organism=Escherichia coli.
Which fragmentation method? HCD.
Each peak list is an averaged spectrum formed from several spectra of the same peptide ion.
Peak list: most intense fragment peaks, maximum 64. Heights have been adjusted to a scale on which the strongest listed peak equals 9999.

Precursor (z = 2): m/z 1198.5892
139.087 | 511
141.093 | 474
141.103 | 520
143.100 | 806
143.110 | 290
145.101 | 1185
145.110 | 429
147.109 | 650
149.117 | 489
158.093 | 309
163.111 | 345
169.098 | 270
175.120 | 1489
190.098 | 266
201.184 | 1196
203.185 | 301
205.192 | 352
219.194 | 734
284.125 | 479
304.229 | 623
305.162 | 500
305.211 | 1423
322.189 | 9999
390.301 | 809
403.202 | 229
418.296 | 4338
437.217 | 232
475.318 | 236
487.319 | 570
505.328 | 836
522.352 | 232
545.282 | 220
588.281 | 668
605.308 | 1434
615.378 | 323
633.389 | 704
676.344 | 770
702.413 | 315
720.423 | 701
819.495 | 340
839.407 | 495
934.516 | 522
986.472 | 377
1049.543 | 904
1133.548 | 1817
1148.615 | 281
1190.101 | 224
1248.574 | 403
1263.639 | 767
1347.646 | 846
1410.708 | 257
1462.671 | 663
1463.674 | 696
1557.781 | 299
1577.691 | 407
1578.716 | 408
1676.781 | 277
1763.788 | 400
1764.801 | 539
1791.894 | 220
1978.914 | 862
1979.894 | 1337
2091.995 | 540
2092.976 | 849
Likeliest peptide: [iTRAQ8plex]-ISQSVDDVDFFYAPADFR (very high, 99%)
Modifications: an iTRAQ 8-plex tag on the N-terminus; Monoisotopic mass: 2395.1639 Da; Share of listed intensity explained: 79%; Bonds covered: 16 of 17; Protein's organism: Escherichia coli; Order taken from the database: P14-A15
Annotation: 141.10 internal-AP-CO, 158.09 y1-NH3, 169.10 internal-AP, 175.12 y1, 284.13 internal-PAD, 305.16 y2-NH3, 305.21 tag ion, 322.19 y2, 390.30 a1, 403.20 internal-YAPA, 418.30 b1, 437.22 y3, 487.32 b2-H2O, 505.33 b2, 588.28 y5-NH3, 605.31 y5, 615.38 b3-H2O, 633.39 b3, 676.34 y6, 702.41 b4-H2O, 720.42 b4, 819.50 b5, 839.41 y7, 934.52 b6, 986.47 y8, 1049.54 b7, 1133.55 y9, 1148.62 b8, 1248.57 y10, 1263.64 b9, 1347.65 y11, 1410.71 b10, 1462.67 y12, 1463.67 y12+i, 1557.78 b11, 1577.69 y13, 1578.72 y13+i, 1676.78 y14, 1763.79 y15, 1764.80 y15+i, 1791.89 b13, 1978.91 y17, 1979.89 y17+i